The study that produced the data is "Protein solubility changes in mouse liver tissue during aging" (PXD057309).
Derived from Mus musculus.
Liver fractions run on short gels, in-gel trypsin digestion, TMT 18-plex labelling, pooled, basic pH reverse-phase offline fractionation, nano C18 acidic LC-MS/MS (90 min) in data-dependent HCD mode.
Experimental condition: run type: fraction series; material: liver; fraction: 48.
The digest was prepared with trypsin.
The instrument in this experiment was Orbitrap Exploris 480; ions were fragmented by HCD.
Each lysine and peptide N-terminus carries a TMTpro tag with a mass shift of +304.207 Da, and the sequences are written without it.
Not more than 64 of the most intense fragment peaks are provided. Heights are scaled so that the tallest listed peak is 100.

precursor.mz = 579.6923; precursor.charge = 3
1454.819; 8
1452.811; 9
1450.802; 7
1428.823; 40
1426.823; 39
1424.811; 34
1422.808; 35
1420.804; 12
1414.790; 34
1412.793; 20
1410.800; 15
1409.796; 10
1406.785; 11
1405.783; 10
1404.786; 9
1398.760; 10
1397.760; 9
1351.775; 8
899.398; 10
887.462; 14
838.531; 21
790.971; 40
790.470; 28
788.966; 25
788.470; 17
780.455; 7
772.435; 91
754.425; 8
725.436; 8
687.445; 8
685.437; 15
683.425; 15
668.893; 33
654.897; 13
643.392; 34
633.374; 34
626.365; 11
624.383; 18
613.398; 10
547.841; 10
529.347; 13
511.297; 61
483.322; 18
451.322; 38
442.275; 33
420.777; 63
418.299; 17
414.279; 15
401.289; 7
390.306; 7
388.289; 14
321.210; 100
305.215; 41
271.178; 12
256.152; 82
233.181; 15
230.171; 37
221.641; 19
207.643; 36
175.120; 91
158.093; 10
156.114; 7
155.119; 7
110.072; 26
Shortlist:
* LKDENGALIR (almost certain)
Mods: only the fixed ones
Formula: C64[13C]14H135N17[15N]4O22
Calculated mass: 1736.0442 Da
Precursor error: +6.3 ppm
Backbone bonds with an ion: 9 of 9
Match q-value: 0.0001
Stretches of unproven order: none
Peak labels:
| m/z | ion |
|---|---|
| 175.120 | y1 |
| 772.435 | y7 |
| 305.215 | whole tag |
| 643.392 | y6 |
| 633.374 | b6 2+ |
| 668.893 | b7 2+ |
| 483.322 | b3 2+ |
| 418.299 | b1 |
| 887.462 | y8 |
| 529.347 | y5 |
| 271.178 | y2-NH3 |
| 626.365 | y6-NH3 |
| 158.093 | y1-NH3 |
| 547.841 | b4 2+ |
| 754.425 | y7-H2O |
| 725.436 | b8 2+ |
| 401.289 | y3 |
| 390.306 | a1 |